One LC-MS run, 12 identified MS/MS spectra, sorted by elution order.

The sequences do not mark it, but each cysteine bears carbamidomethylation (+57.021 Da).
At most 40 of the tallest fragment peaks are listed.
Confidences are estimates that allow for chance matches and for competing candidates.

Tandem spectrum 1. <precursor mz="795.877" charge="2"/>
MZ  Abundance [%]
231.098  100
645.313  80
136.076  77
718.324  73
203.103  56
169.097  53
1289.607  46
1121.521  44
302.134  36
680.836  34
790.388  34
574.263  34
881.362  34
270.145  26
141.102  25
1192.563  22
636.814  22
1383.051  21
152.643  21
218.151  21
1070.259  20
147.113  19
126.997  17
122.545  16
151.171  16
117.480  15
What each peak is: 231.098 b2; 645.313 y13^2+; 203.103 a2; 169.097 internal AP; 1289.607 y13; 1121.521 y11; 302.134 b3; 680.836 y14^2+; 790.388 y8; 270.145 internal PAT; 141.102 internal AP-28; 1192.563 y12; 636.814 y13-17^2+; 218.151 y2; 147.113 y1
Candidate: TEAPATETTEAAAEAK - probable, 90%
Elemental formula: C65H107N17O29; Monoisotopic mass: 1589.7421 Da; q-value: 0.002; Observed mass: 1589.739 Da; Cleavage: one end was not made by the enzyme

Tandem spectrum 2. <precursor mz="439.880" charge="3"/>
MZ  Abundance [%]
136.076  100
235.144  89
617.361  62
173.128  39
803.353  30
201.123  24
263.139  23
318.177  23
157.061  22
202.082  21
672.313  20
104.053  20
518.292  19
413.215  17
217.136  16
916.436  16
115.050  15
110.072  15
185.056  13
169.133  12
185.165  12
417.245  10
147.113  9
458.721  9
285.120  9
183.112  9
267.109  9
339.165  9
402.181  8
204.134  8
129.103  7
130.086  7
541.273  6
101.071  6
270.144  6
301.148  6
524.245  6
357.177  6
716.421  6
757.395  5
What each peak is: 803.353 y6; 202.082 b2; 672.313 y5; 104.053 immonium M; 413.215 y3; 916.436 y7; 110.072 immonium H; 185.056 b2-17; 147.113 y1; 458.721 y7^2+; 285.120 b3-18; 402.181 y6^2+; 129.103 y1-18; 130.086 y1-17; 541.273 y4; 101.071 immonium Q; 524.245 y4-17
Candidate: SNTVIMMQHEK - secure, 99%
Elemental formula: C54H92N16O18S2; Monoisotopic mass: 1316.6217 Da; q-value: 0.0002; Observed mass: 1316.618 Da; Cleavage: one end was not made by the enzyme

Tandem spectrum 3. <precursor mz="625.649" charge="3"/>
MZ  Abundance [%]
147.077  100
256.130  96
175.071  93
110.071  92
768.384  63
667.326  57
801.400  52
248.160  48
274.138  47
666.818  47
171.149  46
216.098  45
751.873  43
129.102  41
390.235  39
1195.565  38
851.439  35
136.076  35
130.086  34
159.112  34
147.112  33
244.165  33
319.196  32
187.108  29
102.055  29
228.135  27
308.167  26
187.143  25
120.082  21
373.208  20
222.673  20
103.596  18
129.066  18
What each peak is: 147.077 a2; 256.130 b3-18; 175.071 b2; 110.071 immonium H; 768.384 y7; 801.400 y16^2+; 248.160 y2; 274.138 b3; 666.818 y13^2+; 216.098 internal TN; 751.873 y15^2+; 129.102 y1-18; 390.235 y4; 1195.565 y12; 851.439 b9; 136.076 immonium Y; 130.086 y1-17; 147.112 y1; 319.196 y3; 187.108 y4-17^2+; 373.208 b4; 129.066 internal AG
Candidate: SSVVGLHGNAGQTNYAATK - secure, 99%
Elemental formula: C79H127N25O28; Monoisotopic mass: 1873.9282 Da; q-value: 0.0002; Observed mass: 1873.925 Da; Cleavage: one end was not made by the enzyme

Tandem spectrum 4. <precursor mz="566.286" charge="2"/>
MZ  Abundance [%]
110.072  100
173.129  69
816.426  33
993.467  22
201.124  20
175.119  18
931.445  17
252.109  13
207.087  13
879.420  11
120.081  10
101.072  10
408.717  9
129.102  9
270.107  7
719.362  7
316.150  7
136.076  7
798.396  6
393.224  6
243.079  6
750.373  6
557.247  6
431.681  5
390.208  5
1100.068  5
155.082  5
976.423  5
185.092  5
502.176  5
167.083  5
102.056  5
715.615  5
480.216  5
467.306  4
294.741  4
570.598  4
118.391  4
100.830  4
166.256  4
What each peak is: 173.129 a2; 816.426 y7; 201.124 b2; 175.119 y1; 931.445 y8; 101.072 immonium Q; 408.717 y7^2+; 719.362 y6; 316.150 b3; 798.396 y7-18; 390.208 y3; 102.056 immonium E
Candidate: TVDPSELSQR - secure, 99%
Elemental formula: C46H78N14O19; Monoisotopic mass: 1130.5568 Da; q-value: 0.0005; Observed mass: 1130.557 Da; Cleavage: one end was not made by the enzyme

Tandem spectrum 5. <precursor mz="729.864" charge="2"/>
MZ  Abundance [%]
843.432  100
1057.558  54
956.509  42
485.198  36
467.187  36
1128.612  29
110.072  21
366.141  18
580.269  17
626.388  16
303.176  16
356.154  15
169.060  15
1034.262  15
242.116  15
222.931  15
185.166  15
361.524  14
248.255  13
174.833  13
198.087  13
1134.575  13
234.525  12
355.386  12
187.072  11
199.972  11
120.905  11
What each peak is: 843.432 y8; 1057.558 y10; 956.509 y9; 485.198 b6-18; 1128.612 y11; 303.176 y3; 169.060 b2-18; 187.072 b2
Candidate: EGGSATIIPNSEGAR - probable, 90%
Elemental formula: C59H99N19O24; Monoisotopic mass: 1457.7110 Da; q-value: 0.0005; Observed mass: 1457.713 Da; Cleavage: one end was not made by the enzyme

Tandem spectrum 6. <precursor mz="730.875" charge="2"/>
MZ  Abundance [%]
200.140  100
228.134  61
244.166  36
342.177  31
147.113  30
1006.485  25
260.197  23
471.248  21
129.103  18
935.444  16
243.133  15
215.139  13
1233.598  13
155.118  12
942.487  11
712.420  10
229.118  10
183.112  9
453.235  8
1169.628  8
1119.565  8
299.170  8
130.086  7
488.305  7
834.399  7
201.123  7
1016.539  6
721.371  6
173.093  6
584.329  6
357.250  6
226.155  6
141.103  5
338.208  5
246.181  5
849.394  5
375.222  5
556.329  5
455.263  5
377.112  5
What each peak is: 200.140 a2; 228.134 b2; 244.166 y2; 342.177 b3; 147.113 y1; 1006.485 y9; 129.103 y1-18; 935.444 y8; 942.487 y9-64; 229.118 internal DI; 1119.565 y10; 299.170 internal NLA; 130.086 y1-17; 834.399 y7; 201.123 internal DI-28; 173.093 internal AT; 357.250 y3; 226.155 y2-18; 455.263 b4; 377.112 internal NM[Oxidation]D
Candidate: NINLATTNM[Oxidation]DIPK - secure, 99%
Elemental formula: C61H105N17O22S; Monoisotopic mass: 1459.7341 Da; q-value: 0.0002; Observed mass: 1459.735 Da; Cleavage: one end was not made by the enzyme

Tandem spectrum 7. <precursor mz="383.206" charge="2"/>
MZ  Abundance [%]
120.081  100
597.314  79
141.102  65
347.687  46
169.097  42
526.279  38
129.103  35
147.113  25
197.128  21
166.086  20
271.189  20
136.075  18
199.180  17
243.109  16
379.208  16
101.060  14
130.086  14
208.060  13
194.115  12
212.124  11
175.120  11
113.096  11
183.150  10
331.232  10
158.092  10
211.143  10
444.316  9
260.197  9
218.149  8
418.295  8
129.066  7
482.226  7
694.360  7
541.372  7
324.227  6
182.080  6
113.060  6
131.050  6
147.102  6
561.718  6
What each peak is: 120.081 immonium F; 597.314 y5; 141.102 a2; 347.687 y6^2+; 169.097 b2; 526.279 y4; 379.208 y3; 175.120 y1; 158.092 y1-17; 694.360 y6
Candidate: APAFGFR - secure, 98%
Elemental formula: C37H52N10O8; Monoisotopic mass: 764.3970 Da; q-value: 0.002; Observed mass: 764.397 Da; Cleavage: one end was not made by the enzyme

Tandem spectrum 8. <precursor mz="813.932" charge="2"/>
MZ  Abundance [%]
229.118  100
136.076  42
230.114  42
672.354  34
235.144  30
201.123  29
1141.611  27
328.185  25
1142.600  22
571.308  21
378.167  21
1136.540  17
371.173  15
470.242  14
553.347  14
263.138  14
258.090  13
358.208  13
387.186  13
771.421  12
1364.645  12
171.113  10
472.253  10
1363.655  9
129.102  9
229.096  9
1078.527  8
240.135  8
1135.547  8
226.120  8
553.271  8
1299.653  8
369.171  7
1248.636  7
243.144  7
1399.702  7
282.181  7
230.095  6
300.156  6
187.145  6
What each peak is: 229.118 b2; 230.114 y2; 672.354 y6; 201.123 a2; 1141.611 y10; 328.185 b3; 571.308 y10^2+; 371.173 internal PCL; 470.242 internal PCLV; 258.090 internal PC; 358.208 y3; 387.186 internal EVAS; 771.421 y7; 171.113 internal VA; 472.253 y4; 1299.653 y12; 243.144 internal NK; 230.095 internal PC-28; 300.156 internal EVA
Candidate: VEVASPCLVTVNKPN - secure, 99%
Elemental formula: C70H119N19O23S; Monoisotopic mass: 1625.8447 Da; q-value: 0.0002; Observed mass: 1625.849 Da; Cleavage: one end was not made by the enzyme

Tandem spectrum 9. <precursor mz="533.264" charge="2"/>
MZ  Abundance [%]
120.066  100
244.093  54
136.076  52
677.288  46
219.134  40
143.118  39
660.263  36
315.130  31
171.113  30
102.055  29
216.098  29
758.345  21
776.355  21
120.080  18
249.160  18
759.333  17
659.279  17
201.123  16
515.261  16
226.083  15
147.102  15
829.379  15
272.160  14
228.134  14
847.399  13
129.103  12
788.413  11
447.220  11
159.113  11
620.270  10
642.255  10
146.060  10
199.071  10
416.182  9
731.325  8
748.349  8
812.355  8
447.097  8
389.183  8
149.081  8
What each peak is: 120.066 y1; 244.093 b2; 677.288 b7; 219.134 y2; 143.118 internal VA-28; 660.263 b7-17; 315.130 b3; 171.113 internal VA; 102.055 y1-18; 216.098 a2; 758.345 b8-18; 776.355 b8; 120.080 immonium F; 759.333 b8-17; 659.279 b7-18; 201.123 y2-18; 226.083 b2-18; 829.379 b9-18; 272.160 y3-18; 228.134 internal GVA; 847.399 b9; 620.270 b6; 416.182 b4
Candidate: NEATGFGVAVT - secure, 98%
Elemental formula: C46H72N12O17; Monoisotopic mass: 1064.5138 Da; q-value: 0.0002; Observed mass: 1064.513 Da; Cleavage: one end was not made by the enzyme

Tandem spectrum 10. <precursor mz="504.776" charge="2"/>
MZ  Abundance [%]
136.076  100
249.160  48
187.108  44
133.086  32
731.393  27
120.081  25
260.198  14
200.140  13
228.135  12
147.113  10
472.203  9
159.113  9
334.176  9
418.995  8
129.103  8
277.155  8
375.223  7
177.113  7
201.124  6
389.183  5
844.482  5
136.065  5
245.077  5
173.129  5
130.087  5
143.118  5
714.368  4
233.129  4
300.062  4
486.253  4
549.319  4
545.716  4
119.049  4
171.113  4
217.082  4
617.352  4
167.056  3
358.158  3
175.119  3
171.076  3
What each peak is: 136.076 immonium Y; 249.160 a2; 731.393 y6; 260.198 y2; 200.140 internal IN-28; 228.135 internal IN; 147.113 y1; 472.203 internal NIED; 129.103 y1-18; 277.155 b2; 375.223 y3; 844.482 y7; 245.077 internal ED; 130.087 y1-17; 714.368 y6-17; 486.253 y4-18; 217.082 internal ED-28; 617.352 y5
Candidate: YINIEDLK via the M+1 peak - secure, 99%
Elemental formula: C46H74N10O15; Monoisotopic mass: 1006.5335 Da; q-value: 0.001; Observed mass: 1007.537 Da (M+1 peak)

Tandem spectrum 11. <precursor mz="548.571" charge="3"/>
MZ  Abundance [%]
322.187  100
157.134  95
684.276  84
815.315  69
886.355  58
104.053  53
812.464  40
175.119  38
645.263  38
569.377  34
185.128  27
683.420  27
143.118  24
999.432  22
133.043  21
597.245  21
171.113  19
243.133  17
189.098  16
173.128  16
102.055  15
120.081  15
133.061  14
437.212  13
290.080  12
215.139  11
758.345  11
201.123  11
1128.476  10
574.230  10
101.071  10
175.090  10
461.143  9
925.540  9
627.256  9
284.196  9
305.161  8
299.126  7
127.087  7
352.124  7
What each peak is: 322.187 y2; 157.134 a2; 684.276 y5; 815.315 y6; 886.355 y7; 104.053 immonium M; 175.119 y1; 645.263 b7; 185.128 b2; 143.118 internal LG-28; 999.432 y8; 133.043 immonium C(cam); 597.245 y4; 171.113 internal LG; 243.133 internal EL; 102.055 immonium E; 120.081 immonium F; 437.212 y3; 290.080 internal CE; 215.139 internal EL-28; 758.345 b8; 1128.476 y9; 627.256 b7-18; 305.161 y2-17; 299.126 y4^2+
Candidate: ALGGGCELAMSCDFR - secure, 99%
Elemental formula: C66H106N20O23S3; Monoisotopic mass: 1642.6902 Da; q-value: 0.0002; Observed mass: 1642.691 Da; Cleavage: one end was not made by the enzyme

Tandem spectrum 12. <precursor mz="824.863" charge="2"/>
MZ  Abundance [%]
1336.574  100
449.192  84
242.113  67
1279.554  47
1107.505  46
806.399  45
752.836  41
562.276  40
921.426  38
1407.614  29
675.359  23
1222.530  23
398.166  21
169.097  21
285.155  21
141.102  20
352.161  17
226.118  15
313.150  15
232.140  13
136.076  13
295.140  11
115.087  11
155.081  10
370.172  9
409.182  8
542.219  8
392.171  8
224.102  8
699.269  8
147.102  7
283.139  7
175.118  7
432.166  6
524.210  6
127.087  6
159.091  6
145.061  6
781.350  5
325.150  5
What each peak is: 1336.574 y12; 449.192 y4; 242.113 b3; 1279.554 y11; 1107.505 y9; 806.399 y7; 752.836 y14^2+; 562.276 y5; 921.426 y8; 1407.614 y13; 675.359 y6; 1222.530 y10; 398.166 internal PAGGD; 169.097 internal PA; 285.155 a4; 141.102 internal PA-28; 352.161 b5-18; 226.118 internal GPA; 313.150 b4; 232.140 y2; 295.140 b4-18; 155.081 internal GP; 370.172 b5; 409.182 b6-18; 542.219 b7; 392.171 y3; 224.102 b3-18; 283.139 internal GPAG; 175.118 y1; 432.166 y4-17; 524.210 b7-18; 127.087 internal GP-28; 159.091 immonium W; 145.061 b2; 781.350 y15^2+
Candidate: SGPAGGDWDMLIGCGR - secure, 99%
Elemental formula: C68H105N21O23S2; Monoisotopic mass: 1647.7134 Da; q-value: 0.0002; Observed mass: 1647.711 Da; Cleavage: one end was not made by the enzyme

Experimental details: Protease: trypsin. Mass spectrometer: Q Exactive HF. Fragmentation method: HCD.